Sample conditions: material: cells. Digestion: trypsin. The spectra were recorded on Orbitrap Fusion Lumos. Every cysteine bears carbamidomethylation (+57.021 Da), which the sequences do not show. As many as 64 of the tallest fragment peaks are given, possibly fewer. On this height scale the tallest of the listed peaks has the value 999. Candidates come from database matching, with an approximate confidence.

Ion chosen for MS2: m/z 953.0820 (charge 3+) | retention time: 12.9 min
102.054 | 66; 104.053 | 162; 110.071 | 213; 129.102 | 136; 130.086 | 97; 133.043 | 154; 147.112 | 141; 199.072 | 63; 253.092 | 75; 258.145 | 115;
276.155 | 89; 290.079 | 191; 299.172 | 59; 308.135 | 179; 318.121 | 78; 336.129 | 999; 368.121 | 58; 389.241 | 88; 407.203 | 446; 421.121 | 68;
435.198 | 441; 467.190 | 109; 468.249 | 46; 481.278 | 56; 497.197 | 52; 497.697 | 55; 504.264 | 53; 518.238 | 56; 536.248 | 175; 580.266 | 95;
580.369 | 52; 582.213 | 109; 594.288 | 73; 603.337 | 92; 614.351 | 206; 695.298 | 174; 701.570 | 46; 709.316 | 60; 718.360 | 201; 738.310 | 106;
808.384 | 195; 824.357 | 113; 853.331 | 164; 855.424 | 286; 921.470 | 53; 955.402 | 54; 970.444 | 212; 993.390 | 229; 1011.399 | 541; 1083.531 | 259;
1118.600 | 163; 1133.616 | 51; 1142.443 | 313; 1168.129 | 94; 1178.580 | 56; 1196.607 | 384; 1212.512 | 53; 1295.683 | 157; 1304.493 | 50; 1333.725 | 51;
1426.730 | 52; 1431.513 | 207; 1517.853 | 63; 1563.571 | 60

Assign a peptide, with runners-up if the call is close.
#1 (-17.03)-QSHVTSDDTGMCEMVLIDHDVDLEK [firm]

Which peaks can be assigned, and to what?
336.129 -> b3, 1011.399 -> b10, 407.203 -> a4, 435.198 -> b4, 1196.607 -> y10, 1142.443 -> b11, 855.424 -> y7, 1083.531 -> y9, 993.390 -> b10-H2O, 110.071 -> imm(H), 970.444 -> y8, 1431.513 -> b13, 718.360 -> y6, 290.079 -> CE internal, 308.135 -> a3, 536.248 -> b5, 853.331 -> b8, 104.053 -> imm(M), 1295.683 -> y11, 133.043 -> imm(C(cam)), 147.112 -> y1, 129.102 -> y1-H2O, 258.145 -> y2-H2O, 467.190 -> DHDV internal, 738.310 -> b7, 130.086 -> y1-NH3, 603.337 -> y5, 276.155 -> y2, 389.241 -> y3, 318.121 -> b3-H2O, 253.092 -> DH internal, 421.121 -> MCE internal, 102.054 -> imm(E), 199.072 -> b2, 368.121 -> DHD internal, 518.238 -> b5-H2O, 497.697 -> b10-NH3++, 504.264 -> y4, 1426.730 -> y12, 497.197 -> b10-H2O++

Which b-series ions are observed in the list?
b2, b3, b4, b5, b7, b8, b10, b11 and b13.